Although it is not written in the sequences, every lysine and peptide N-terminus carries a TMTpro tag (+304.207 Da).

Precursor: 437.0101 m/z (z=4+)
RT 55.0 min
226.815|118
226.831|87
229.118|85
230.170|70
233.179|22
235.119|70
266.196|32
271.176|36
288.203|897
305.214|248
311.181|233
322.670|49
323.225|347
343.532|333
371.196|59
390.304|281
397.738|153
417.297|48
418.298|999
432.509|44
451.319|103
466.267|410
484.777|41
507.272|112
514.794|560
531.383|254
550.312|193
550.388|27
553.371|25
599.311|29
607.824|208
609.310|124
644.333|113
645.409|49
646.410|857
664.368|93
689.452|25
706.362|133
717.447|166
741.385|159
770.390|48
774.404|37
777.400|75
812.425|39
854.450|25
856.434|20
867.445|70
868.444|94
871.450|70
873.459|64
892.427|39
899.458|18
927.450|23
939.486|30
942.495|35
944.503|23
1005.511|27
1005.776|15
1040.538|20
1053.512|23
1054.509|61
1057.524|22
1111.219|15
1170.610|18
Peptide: IDLAM[+15.9949]YPAVK 65%; or ILDAM[+15.9949]YPAVK 10%
The order of two neighbouring residues is in doubt.
Ions assigned (best match):
305.214 whole tag
390.304 a1
418.298 b1
432.509 precursor-H2O++++
451.319 y1
514.794 y6++
550.312 y7++
550.388 y2
646.410 b3
664.368 y9++
689.452 a4
717.447 b4

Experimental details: Digestion: trypsin. The mass spectrometer used for acquisition was Orbitrap Fusion Lumos.